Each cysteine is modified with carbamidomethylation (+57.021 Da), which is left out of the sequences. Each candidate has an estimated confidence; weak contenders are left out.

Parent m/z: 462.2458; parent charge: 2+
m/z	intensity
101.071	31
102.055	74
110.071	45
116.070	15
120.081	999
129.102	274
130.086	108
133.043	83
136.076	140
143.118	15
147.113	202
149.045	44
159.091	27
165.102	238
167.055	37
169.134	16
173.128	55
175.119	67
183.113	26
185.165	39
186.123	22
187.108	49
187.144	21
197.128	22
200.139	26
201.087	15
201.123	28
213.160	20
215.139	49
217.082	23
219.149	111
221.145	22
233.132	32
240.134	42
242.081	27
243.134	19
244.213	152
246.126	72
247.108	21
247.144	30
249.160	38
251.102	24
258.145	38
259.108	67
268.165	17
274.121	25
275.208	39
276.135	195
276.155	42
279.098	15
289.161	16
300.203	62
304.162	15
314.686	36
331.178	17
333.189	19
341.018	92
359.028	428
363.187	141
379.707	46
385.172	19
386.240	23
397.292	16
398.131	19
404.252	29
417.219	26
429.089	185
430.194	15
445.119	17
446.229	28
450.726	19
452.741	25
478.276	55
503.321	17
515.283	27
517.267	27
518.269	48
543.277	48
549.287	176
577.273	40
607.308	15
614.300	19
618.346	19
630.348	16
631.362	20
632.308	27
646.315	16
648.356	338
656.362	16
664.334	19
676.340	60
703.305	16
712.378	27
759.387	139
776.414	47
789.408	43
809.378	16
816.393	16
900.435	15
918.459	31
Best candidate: FQVSVSEK
Posterior probability: 99%
Lower-ranked matches: none
Modified residues: none | Molecular formula: C41H66N10O14 | Precursor error: +1.1 ppm | Bond coverage: 6 of 7 | Protein match: Eukaryotic translation initiation factor 5B (EHI_127340, C4LX06) | Protein positions: 639-646 | Taxon: Entamoeba histolytica | Measured neutral mass: 922.477 Da
Ion assignments:
101.071 Imm-Q
102.055 Imm-E
120.081 Imm-F
129.102 y1-H2O
130.086 y1-NH3
147.113 y1
258.145 y2-H2O
259.108 b2-NH3
276.135 b2
276.155 y2
363.187 y3
379.707 y7-H2O++
549.287 y5
630.348 y6-H2O
648.356 y6
759.387 y7-NH3
776.414 y7

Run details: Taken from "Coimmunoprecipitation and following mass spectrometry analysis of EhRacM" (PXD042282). The sample under study is from Entamoeba histolytica HM-1:IMSS. Experimental condition: strain: HM-1:IMSS; material: trophozoites; genotype: empty vector (pEhEx-HA mock); treatment: DSP crosslinking; medium: BIS medium; extract: anti-HA co-immunoprecipitation eluate. The proteins had been digested by trypsin. MS instrument: Orbitrap Fusion Lumos.